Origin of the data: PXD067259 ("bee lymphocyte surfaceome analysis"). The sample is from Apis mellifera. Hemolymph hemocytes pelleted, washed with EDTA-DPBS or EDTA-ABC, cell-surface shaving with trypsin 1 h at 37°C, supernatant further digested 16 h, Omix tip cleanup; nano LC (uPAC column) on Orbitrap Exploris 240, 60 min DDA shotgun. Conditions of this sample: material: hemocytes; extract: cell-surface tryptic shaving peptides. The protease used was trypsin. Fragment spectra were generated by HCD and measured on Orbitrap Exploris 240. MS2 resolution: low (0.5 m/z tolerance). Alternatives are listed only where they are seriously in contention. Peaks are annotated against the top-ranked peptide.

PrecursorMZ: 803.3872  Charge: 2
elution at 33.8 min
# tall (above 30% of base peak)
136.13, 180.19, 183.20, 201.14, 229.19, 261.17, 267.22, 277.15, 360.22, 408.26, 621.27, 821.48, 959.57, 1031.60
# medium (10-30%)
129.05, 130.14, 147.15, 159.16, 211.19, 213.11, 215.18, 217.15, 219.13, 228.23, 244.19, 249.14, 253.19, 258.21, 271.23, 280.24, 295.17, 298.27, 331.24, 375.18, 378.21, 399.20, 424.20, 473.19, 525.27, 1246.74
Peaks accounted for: 147.15 -> y1 +K, 621.27 -> y5, 821.48 -> y7 +SI, 1031.60 -> y9 +PI, 1246.74 -> y12 +SGA, 229.19 -> b2 +DL, 360.22 -> b3 +M, 258.21 -> y2-H2O, 211.19 -> b2-H2O, 201.14 -> a2
Top hit: DLMSGAPISISEEEK
Assignment confidence: fairly high
Mods: none
Chemical formula: C67H112N16O27S
Error: -0.3 ppm
Backbone bonds with an ion: 6 of 14
Neutral mass: 1604.760 Da
Order not shown by the fragments: D1-L2, S4-A6, P7-I8, S9-I10, S11-E14